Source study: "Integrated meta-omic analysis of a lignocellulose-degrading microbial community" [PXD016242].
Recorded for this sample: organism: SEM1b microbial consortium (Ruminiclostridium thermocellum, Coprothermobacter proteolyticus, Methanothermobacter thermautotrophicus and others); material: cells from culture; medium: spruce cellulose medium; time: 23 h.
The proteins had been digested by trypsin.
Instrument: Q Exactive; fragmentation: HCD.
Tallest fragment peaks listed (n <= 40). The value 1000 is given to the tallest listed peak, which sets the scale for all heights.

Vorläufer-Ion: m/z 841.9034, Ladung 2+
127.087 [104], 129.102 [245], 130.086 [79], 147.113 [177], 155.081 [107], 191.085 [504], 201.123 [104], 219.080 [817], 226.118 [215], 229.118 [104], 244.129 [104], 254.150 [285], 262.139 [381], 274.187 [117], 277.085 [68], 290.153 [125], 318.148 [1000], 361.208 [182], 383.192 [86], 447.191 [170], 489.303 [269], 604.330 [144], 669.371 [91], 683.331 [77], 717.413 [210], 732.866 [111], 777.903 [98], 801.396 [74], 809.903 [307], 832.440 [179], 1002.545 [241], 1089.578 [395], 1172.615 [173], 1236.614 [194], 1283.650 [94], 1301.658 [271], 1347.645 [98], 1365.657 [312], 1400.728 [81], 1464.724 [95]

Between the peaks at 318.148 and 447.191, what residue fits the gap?
The gap amounts to 129.043; the matching residue is glutamate (E) at residue mass 129.043.

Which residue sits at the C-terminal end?
K, that is, lysine.

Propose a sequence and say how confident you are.
M(+15.99)AVEM(+15.99)SGLDLDKVDK
Assignment confidence: 99%
Competing matches: n/a

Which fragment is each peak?
129.10 y1-H2O+
130.09 y1-NH3+
147.11 y1+
155.08 b2-CH4SO+
191.09 a2+
201.12 VE-CO internal
219.08 b2+
229.12 VE internal
244.13 y2-H2O+
254.15 b3-CH4SO+
262.14 y2+
277.09 EM(+15.99) internal
290.15 a3+
318.15 b3+
361.21 y3+
383.19 b4-CH4SO+
447.19 b4+
489.30 y4+
604.33 y5+
683.33 y12++
717.41 y6+
732.87 y13++
809.90 parent-CH4SO++
832.44 y7+
1002.55 y9+
1089.58 y10+
1172.62 y11-CH4SO+
1236.61 y11+
1301.66 y12-CH4SO+
1347.65 y12-H2O+
1365.66 y12+
1400.73 y13-CH4SO+
1464.72 y13+

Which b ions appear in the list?
b2, b3 and b4.